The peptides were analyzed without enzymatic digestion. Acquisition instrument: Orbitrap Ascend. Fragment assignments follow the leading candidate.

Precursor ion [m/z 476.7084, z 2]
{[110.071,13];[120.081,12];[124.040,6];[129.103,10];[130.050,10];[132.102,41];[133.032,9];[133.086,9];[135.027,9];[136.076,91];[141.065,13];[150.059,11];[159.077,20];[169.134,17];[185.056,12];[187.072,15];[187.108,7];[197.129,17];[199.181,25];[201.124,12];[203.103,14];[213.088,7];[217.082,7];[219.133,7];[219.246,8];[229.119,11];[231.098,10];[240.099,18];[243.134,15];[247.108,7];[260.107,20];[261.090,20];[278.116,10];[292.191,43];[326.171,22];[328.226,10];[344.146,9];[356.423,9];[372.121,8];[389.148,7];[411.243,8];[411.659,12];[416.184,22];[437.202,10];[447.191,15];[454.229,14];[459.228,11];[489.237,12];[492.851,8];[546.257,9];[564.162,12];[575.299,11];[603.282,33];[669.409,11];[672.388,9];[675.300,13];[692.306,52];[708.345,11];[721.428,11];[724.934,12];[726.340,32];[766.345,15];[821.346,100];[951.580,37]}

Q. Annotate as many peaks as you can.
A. 136.076 immonium Y | 150.059 y(1) | 159.077 a(2) | 187.072 b(2) | 260.107 y(2)-H2O | 261.090 y(2)-NH3 | 278.116 y(2) | 326.171 int PVE | 389.148 y(3)-H2O | 447.191 b(4) | 454.229 int PVEQ | 489.237 int EYPV | 546.257 b(5) | 603.282 y(5) | 675.300 b(6) | 766.345 y(6)

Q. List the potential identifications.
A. GEYPVEQM, probability 99%